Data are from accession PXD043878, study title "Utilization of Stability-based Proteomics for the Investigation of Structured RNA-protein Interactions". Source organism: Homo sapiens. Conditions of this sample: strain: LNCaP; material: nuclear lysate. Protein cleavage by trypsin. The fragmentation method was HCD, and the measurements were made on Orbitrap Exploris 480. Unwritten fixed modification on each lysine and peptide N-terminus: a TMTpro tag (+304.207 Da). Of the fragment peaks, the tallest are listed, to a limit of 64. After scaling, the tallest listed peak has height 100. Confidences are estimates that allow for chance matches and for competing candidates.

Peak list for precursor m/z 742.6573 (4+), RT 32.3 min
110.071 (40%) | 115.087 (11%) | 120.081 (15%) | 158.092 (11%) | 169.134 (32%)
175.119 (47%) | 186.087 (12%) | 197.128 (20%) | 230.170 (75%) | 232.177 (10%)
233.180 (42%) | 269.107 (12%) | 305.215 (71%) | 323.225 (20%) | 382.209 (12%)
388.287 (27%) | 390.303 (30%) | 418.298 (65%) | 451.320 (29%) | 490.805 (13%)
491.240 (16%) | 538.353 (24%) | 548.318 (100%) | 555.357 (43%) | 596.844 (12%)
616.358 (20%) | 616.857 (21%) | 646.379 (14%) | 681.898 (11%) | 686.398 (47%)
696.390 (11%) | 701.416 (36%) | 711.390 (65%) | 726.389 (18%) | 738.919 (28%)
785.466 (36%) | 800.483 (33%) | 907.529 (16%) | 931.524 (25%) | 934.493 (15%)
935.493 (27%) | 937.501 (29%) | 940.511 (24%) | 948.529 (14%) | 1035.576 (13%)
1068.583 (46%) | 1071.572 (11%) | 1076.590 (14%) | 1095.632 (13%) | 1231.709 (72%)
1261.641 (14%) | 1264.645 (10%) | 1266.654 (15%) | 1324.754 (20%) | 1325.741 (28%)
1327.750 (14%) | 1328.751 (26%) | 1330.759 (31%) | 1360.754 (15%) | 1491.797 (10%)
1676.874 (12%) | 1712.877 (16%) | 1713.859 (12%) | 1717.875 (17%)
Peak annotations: 175.12 [y1 +R], 907.53 [y5], 1231.71 [y8 +PVQ], 616.36 [y8++], 1360.75 [y9 +E], 1491.80 [y10 +M], 1676.87 [y12 +AN], 490.81 [b3++ +QKD], 1095.63 [b4 +D], 548.32 [b4++], 596.84 [b5++ +P], 646.38 [b6++ +V], 681.90 [b7++ +A], 738.92 [b8++ +N], 158.09 [y1-NH3], 382.21 [int(PVAN)], 305.22 [whole tag], 616.86 [y8++ isotope]
Proposed peptide: QKDDPVANMEPVQGENKR
Conf.: almost certain
Precursor mass error: -2.2 ppm; Cleavages seen: 10 of 17; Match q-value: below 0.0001; Protein: Dynein axonemal assembly factor 10 (DNAAF10, Q96MX6); Protein positions: 148-165; Taxon: Homo sapiens; Precursor neutral mass: 2966.600 Da; Order taken from the database: Q1-D3, P11-Q13, G14-K17